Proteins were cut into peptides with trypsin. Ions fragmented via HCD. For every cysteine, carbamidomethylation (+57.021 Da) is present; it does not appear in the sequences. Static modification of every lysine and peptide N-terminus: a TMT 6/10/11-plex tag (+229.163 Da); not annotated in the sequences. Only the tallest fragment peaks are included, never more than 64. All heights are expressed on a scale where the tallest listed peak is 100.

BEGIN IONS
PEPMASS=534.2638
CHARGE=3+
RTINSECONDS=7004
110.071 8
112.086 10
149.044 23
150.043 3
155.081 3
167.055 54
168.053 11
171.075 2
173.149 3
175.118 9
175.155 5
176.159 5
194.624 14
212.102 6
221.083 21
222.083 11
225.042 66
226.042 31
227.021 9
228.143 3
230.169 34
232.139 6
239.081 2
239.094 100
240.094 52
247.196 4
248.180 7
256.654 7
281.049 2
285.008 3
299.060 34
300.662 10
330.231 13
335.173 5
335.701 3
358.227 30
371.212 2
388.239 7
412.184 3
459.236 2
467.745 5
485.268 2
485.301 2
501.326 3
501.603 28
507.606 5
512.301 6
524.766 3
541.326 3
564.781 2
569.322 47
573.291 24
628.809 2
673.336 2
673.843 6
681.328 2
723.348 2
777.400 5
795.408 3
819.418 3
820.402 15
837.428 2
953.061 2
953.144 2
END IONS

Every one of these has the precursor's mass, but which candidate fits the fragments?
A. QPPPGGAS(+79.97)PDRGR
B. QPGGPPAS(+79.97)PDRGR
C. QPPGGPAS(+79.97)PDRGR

QPGGPPAS(+79.97)PDRGR, labeled B. How many b and y ions does each candidate match? 6 for A, 8 for B and 6 for C.

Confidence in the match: almost certain
Identified fragments:
y1+: 175.118
y2+: 232.139
y3+: 388.239
y3++: 194.624
y5++: 300.662
b1+: 358.227
b3+: 512.301
b4+: 569.322
y3-NH3+: 371.212
y6-H3PO4++: 335.173
y8-H3PO4+: 837.428
y9-H3PO4++: 467.745
y11-H3PO4++: 524.766
y12-H3PO4++: 573.291
a1+: 330.231
a4+: 541.326
precursor-H3PO4+++: 501.603
internal-PGG: 212.102
immonium R-NH3: 112.086
tag ion: 230.169